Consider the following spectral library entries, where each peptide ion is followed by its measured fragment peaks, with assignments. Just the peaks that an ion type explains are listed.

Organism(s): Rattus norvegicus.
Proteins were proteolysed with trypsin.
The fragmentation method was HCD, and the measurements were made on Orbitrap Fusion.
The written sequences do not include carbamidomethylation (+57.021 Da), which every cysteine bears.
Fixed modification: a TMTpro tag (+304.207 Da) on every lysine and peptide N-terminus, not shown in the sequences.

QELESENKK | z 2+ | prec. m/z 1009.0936
(305.214 100) whole tag
(405.279 18) a_1
(433.273 69) b_1
(451.320 68) y_1
(562.315 88) b_2
(675.400 23) b_3
(804.440 40) b_4
(883.619 18) y_2
(891.477 13) b_5
(997.662 35) y_3
(1020.517 17) b_6
(1134.551 17) b_7
(1213.735 39) y_5
(1455.860 18) y_7
How sure: almost certain

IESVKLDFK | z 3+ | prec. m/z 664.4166
(305.214 71) whole tag
(390.303 46) a_1
(418.298 70) b_1
(451.320 72) y_1
(547.341 42) b_2
(583.375 16) b_5^2+
(598.388 100) y_2
(634.373 34) b_3
(661.421 13) int. KLD
(697.431 17) b_7^2+
(705.446 9) a_4
(713.416 30) y_3
(715.431 13) b_4-H2O
(733.441 28) b_4
(826.500 27) y_4
How sure: almost certain

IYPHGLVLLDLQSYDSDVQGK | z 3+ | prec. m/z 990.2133
(136.076 5) Y immonium
(207.124 3) int. PH-CO
(235.119 6) int. PH
(270.181 3) int. GLV
(292.140 3) int. PHG
(305.214 8) whole tag
(342.202 4) int. LLD
(390.303 8) a_1
(408.240 34) b_4^2+
(418.298 23) b_1
(436.751 100) b_5^2+
(451.319 10) y_1
(493.293 58) b_6^2+
(508.341 28) y_2
(542.827 45) b_7^2+
(553.367 3) a_2
(581.362 48) b_2
(599.369 13) b_8^2+
(618.391 4) y_3-H2O
(619.373 9) y_3-NH3
(636.400 13) y_3
(678.414 5) b_3
(713.425 19) b_10^2+
(735.468 9) y_4
(815.474 8) b_4
(850.496 3) y_5
(872.495 5) b_5
(937.527 5) y_6
(985.580 5) b_6
(1052.555 4) y_7
(1084.647 5) b_7
How sure: almost certain